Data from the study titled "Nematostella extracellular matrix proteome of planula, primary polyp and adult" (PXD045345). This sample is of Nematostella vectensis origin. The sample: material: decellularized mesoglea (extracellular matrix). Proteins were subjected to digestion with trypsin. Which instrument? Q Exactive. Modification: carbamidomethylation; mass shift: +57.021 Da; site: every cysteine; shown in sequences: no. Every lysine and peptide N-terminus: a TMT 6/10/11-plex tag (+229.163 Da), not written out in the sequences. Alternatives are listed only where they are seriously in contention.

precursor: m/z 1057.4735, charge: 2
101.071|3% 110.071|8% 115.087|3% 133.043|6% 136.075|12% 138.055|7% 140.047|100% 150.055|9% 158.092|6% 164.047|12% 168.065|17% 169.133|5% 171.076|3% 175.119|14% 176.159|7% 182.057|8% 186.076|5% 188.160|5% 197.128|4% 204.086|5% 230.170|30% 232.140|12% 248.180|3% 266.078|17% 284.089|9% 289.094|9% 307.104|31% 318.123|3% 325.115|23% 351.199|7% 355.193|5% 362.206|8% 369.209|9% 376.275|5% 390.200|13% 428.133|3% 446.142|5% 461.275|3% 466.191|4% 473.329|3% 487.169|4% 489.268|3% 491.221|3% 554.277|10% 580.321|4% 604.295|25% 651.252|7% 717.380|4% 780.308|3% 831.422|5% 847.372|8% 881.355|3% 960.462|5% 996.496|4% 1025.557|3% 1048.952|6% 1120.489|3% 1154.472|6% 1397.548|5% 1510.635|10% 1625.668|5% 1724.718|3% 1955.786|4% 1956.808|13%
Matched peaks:
175.119  y1 +R
466.191  y3 +MC
780.308  y6 +QGE
881.355  y7 +T
1154.472  y9 +CL
1397.548  y11 +NE
1510.635  y12 +I
1625.668  y13 +D
1724.718  y14 +V
390.200  b1 +C
489.268  b2 +V
604.295  b3 +D
717.380  b4 +I
831.422  b5 +N
960.462  b6 +E
1120.489  b7 +C
158.092  y1-NH3
318.123  y2-NH3
362.206  a1
461.275  a2
1048.952  p-NH3++
101.071  Q immonium
133.043  C(cam) immonium
230.170  tag ion
Proposed peptide: CVDINECLTQGEMCR
Conf.: 0.99
PTMs: only the fixed ones; Calculated monoisotopic mass: 2112.9264 Da; Precursor mass error: +2.9 ppm; Explained intensity: 30%; Bonds covered: 11 of 14; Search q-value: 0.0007; From protein: Uncharacterized protein (NEMVEDRAFT_v1g11770, A7SBY8); Position in protein: 264-278; Observed mass: 2112.932 Da; Peptide ends: one end was not made by the enzyme; Order taken from the database: Q10-E12, M13-C14